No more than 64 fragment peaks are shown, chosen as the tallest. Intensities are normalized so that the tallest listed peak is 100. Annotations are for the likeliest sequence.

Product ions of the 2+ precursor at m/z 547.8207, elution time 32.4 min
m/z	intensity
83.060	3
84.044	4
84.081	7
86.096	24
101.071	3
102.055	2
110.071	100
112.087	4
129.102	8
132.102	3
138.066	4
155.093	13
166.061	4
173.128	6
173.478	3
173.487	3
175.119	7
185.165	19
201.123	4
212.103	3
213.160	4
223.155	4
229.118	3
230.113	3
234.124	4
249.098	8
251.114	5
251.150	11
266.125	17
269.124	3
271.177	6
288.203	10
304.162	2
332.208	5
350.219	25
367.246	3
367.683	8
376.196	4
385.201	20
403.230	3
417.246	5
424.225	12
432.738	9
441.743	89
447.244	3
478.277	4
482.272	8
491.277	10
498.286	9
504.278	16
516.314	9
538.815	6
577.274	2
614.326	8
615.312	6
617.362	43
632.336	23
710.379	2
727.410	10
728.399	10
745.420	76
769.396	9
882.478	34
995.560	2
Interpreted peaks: 132.10 y1; 288.20 y2; 417.25 y3; 516.31 y4; 617.36 y5; 745.42 y6; 882.48 y7; 441.74 y7++; 995.56 y8; 498.29 y8++; 213.16 b2; 350.22 b3; 478.28 b4; 482.27 b8++; 271.18 y2-NH3; 727.41 y6-H2O; 728.40 y6-NH3; 432.74 y7-H2O++; 332.21 b3-H2O; 185.17 a2; 538.82 prec-H2O++; 173.13 internal TV-CO; 201.12 internal TV; 212.10 internal QT-H2O; 223.16 internal LH-CO; 229.12 internal VE; 230.11 internal QT; 251.15 internal LH; 266.13 internal HQ; 84.04 imm. E-H2O; 86.10 imm. L/I; 101.07 imm. Q; 102.06 imm. E; 110.07 imm. H; 112.09 imm. R-NH3
Assignment: VLHQTVERI (secure)
PTMs: none | Chemical formula: C48H83N15O14 | Monoisotopic mass: 1093.6244 Da | Precursor mass error: +2.2 ppm | Share of listed intensity explained: 74% | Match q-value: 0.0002 | Organism: Homo sapiens | Residues the ladder does not order: none

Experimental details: Species sampled: Homo sapiens. No protease was added before measurement. Instrument: Orbitrap Fusion, HCD.